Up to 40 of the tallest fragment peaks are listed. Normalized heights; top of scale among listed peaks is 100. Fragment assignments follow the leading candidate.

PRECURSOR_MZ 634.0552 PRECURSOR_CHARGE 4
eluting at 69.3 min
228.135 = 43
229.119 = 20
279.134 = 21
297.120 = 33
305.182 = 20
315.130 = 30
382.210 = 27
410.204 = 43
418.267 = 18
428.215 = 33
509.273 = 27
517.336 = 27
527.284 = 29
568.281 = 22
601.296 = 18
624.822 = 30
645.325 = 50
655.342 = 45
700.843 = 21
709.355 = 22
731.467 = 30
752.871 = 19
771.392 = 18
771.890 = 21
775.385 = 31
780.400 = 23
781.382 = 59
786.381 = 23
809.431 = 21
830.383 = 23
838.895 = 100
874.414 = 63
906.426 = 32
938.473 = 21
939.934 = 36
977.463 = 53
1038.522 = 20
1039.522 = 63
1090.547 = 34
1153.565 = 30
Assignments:
775.385 → y7
906.426 → y8 +M
977.463 → y9 +A
1090.547 → y10 +L
645.325 → y12^2 +AQ
709.355 → y13^2 +Q
752.871 → y14^2 +S
781.382 → y15^2 +G
838.895 → y16^2 +D
874.414 → y17^2 +A
939.934 → y18^2 +M
315.130 → b3 +ENA
428.215 → b4 +L
527.284 → b5 +V
655.342 → b6 +Q
786.381 → b7 +M
601.296 → y11-NH3^2
700.843 → y13-NH3^2
830.383 → y16-NH3^2
297.120 → b3-H2O
410.204 → b4-H2O
509.273 → b5-H2O
228.135 → internal VQ
Best match: ENALVQMADGSQAQLAMSHLN(-nh3)GHK (0.65)
Observed mass: 2532.192 Da

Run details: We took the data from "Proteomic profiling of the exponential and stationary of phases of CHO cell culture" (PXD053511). Origin (species): Cricetulus griseus. Recorded for this sample: strain: CHO-K1GS (non-antibody producing); material: cell pellet; medium: CD FortiCHO with 4 mM L-glutamine; treatment: cycloheximide before harvest; dose: 100 µg/ml for 5 min; time: 96 h (exponential phase). Proteolysis was carried out with trypsin. Fragment spectra were generated by HCD and measured on Orbitrap Eclipse.